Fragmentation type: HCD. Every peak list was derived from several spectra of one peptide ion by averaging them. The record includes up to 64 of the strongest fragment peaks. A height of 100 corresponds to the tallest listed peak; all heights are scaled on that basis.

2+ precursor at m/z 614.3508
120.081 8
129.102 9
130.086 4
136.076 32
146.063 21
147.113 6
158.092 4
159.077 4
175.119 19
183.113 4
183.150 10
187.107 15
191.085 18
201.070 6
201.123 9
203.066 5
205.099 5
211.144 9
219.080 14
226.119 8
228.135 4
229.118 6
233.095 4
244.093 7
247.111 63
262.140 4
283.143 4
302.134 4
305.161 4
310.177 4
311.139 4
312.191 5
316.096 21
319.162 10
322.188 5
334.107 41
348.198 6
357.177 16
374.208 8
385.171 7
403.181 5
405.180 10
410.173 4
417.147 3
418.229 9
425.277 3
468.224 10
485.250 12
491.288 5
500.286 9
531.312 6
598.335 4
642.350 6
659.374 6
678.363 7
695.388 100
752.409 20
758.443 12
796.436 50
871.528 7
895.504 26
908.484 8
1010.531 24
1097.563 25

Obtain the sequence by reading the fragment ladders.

Precursor m/z = 614.3508, charge = 2+, neutral mass = 1226.687 Da.

From a start of water plus a proton (19.018), the y ions read from the C-terminal end:
y1 147.113: +128.095 = K
y2 262.140: +115.027 = D
y3 319.162: +57.022 = G
y4 418.229: +99.067 = V
y5 531.312: +113.083 = L/I
y6 659.374: +128.062 = Q
y7 758.443: +99.069 = V
y8 871.528: +113.085 = L/I
From the final y ion to the full peptide (MH+): 356.17 = unidentified residues

Starting from a proton (1.007), the b series reads from the N-terminus:
b2 229.118: +228.111 = tentatively D + L/I, or E + V, or M + P, order unknown
b3 357.177: +128.059 = Q

Reading, N- to C-terminus: [228.111 Da]QLVQLVGDK (unresolved stretches are given as masses). L is written for L/I.

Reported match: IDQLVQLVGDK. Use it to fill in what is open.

228.111 Da is ID, whose residues add up to 228.111.
Peptide mass: 1226.687 Da (calculated).

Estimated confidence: 0.99
Fragment annotation: 357.177 = b(3), 758.443 = y(7), 319.162 = y(3), 129.102 = y(1)-H2O, 418.229 = y(4), 201.123 = a(2), 871.528 = y(8), 659.374 = y(6), 147.113 = y(1), 642.350 = y(6)-NH3, 229.118 = b(2), 531.312 = y(5), 491.288 = y(9)-H2O²⁺, 262.140 = y(2), 130.086 = y(1)-NH3, 302.134 = y(3)-NH3